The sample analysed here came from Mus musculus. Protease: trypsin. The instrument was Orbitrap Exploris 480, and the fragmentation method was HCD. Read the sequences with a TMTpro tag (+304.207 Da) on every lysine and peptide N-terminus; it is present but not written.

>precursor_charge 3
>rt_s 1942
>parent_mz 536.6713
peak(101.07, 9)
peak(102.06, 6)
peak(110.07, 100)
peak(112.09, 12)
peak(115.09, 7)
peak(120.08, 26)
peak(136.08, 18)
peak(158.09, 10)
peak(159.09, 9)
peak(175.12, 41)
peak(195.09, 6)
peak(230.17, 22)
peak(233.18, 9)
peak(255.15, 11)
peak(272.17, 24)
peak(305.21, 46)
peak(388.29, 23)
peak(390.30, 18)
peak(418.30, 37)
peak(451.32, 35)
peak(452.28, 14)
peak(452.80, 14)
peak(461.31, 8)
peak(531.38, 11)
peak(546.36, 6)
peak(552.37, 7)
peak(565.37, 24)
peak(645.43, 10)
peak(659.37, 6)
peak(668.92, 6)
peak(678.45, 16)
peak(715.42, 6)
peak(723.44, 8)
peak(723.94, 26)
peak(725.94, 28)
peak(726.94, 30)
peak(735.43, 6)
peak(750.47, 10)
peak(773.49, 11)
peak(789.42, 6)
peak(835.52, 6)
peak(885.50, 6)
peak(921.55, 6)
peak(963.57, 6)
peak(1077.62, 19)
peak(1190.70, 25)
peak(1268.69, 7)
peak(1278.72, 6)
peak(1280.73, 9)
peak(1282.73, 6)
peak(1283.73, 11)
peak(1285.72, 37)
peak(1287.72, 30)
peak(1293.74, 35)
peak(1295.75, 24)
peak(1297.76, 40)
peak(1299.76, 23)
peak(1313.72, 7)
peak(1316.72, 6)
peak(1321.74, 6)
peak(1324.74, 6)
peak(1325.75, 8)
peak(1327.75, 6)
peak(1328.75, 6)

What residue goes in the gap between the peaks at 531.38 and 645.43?
Observed 114.05, residue mass 114.04, matched to asparagine (N).

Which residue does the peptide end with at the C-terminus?
R = arginine.

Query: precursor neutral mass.
1606.992 Da, from (m/z − 1.00728) × 3.

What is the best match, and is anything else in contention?
IINQMKPR
Match confidence: very strong

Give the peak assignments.
305.21 = cleaved tag, 175.12 = y1, 418.30 = b1, 1190.70 = y7, 272.17 = y2, 1077.62 = y6, 390.30 = a1, 112.09 = R-NH3 immonium, 255.15 = y2-NH3, 531.38 = b2, 773.49 = b4, 158.09 = y1-NH3, 645.43 = b3, 101.07 = Q immonium, 835.52 = y4, 963.57 = y5, 668.92 = b6(2+)

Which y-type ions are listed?
y1, y2, y4, y5, y6 and y7.